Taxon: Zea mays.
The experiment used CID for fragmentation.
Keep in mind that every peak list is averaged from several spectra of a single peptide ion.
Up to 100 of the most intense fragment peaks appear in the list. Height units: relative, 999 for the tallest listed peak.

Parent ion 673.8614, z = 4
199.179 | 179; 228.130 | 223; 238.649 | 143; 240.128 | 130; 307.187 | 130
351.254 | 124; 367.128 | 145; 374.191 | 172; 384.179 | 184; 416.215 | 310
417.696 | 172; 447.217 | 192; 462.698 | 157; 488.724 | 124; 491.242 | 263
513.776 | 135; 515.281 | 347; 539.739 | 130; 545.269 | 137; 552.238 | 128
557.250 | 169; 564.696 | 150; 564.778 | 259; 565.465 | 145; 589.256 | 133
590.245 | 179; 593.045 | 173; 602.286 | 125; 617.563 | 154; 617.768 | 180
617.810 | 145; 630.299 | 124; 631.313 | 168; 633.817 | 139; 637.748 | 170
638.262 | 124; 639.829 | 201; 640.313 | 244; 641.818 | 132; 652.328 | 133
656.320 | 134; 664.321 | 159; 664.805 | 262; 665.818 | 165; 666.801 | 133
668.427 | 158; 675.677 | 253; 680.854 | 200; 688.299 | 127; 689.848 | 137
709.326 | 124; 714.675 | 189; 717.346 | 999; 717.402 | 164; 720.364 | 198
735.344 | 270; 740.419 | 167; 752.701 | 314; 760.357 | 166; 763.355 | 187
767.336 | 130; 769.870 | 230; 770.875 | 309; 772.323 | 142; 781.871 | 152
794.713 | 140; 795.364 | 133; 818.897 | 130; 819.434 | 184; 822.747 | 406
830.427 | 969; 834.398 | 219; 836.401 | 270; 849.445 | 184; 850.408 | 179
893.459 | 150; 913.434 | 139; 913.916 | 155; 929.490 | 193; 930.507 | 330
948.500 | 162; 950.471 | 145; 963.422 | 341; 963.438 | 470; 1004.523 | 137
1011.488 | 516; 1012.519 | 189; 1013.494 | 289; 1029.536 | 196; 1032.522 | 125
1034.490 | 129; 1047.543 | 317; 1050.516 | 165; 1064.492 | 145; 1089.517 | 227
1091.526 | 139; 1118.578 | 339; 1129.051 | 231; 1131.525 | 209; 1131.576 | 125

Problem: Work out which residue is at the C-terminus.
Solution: The residue is lysine (K).

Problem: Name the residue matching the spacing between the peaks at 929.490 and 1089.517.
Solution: The gap amounts to 160.027; the matching residue is cysteine (C) with carbamidomethylation at residue mass 160.031.

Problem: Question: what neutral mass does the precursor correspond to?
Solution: With 1.00728 as the proton mass, (m/z − 1.00728) × 4 = 2691.416 Da.

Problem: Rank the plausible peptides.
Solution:
* LLPLPHPVIGHDGASVC[Carbamidomethyl]VISDDRPK (almost certain)

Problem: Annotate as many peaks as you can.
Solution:
- a(2), 199.179
- int GHDG, 367.128
- y(4), 515.281
- y(9)(2+), 545.269
- y(22)(4+), 593.045
- y(5), 630.299
- y(6), 717.346
- y(20)(3+), 720.364
- y(21)(3+), 752.701
- y(23)(3+), 822.747
- y(7), 830.427
- b(24)(3+), 849.445
- y(17)(2+), 913.434
- y(8), 929.490
- y(19)(2+), 1011.488
- y(9), 1089.517